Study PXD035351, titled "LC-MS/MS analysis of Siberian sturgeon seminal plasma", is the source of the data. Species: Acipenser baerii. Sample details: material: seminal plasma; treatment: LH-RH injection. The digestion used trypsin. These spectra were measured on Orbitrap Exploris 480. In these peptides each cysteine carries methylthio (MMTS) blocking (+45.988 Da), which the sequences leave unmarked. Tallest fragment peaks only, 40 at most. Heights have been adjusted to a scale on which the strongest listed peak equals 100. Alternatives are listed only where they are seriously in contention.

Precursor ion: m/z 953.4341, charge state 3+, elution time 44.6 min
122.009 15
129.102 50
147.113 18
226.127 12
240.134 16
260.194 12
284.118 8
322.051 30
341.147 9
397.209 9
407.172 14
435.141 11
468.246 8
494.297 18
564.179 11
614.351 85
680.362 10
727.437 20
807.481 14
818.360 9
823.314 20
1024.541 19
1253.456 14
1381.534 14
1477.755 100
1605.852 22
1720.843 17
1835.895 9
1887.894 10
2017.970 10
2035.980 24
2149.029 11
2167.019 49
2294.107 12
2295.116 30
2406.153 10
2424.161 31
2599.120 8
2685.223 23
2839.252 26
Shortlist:
#1 GDCIEKMEADDKPQDLSEKADSFIK | 0.99
Formula: C119H192N30O45S3
Precursor mass error: -0.5 ppm
Intensity explained: 64%
Bond coverage: 13 of 24
Fragment ions:
y1 +K	147.11
y2 +I	260.19
y4 +SF	494.30
y6 +AD	680.36
y9 +SEK	1024.54
y13	1477.76
y14 +K	1605.85
y16 +DD	1835.90
y18 +EA	2035.98
y19 +M	2167.02
y20 +K	2295.12
y21 +E	2424.16
b3 +GDC	322.05
b4 +I	435.14
b5 +E	564.18
b7 +KM	823.31
b11	1253.46
b12 +K	1381.53
b23	2599.12
y1-H2O	129.10
y18-H2O	2017.97
y19-H2O	2149.03
y21-H2O	2406.15
internal PQD	341.15